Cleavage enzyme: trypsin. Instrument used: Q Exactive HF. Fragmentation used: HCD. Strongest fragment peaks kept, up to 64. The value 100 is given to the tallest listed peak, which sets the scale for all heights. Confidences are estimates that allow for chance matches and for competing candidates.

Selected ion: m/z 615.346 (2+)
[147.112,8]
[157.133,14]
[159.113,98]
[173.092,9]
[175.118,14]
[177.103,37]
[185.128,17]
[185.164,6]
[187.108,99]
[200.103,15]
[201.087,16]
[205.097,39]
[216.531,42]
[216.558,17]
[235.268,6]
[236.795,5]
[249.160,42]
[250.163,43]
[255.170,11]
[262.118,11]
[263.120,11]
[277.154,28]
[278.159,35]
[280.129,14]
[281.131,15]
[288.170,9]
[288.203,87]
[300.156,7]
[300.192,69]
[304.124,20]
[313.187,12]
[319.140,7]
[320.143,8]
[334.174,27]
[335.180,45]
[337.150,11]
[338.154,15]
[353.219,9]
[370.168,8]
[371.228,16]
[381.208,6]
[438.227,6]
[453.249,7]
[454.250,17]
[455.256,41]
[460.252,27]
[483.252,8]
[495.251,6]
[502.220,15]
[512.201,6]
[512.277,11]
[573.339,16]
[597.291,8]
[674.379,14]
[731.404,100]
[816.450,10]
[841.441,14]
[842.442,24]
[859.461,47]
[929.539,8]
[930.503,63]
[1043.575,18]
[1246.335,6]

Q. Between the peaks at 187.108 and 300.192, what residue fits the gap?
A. Spacing 113.084 -> leucine or isoleucine (L/I), residue mass 113.084.

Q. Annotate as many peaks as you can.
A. 157.13 int(LA-CO); 159.11 a2; 175.12 y1; 185.13 int(LA); 187.11 b2; 200.10 int(AQ); 288.20 y2; 300.19 b3; 313.19 int(LAQ); 353.22 b4-H2O; 371.23 b4; 460.25 y4; 573.34 y5; 674.38 y6; 731.40 y7; 841.44 y8-H2O; 842.44 y8-NH3; 859.46 y8; 930.50 y9; 1043.58 y10

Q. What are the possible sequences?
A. SVLAQGTLGDLR - very strong

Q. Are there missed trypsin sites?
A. Zero.

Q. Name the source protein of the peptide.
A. Trans-1,2-dihydrobenzene-1,2-diol dehydrogenase (DHDH, Q148L6), residues 137 to 148.

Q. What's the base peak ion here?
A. The ion at m/z 731.404 is y7, corresponding to the last 7 residues (GTLGDLR), charge 1+.

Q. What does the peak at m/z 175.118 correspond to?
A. m/z 175.118 represents y1, namely the last residue (R), charge 1+.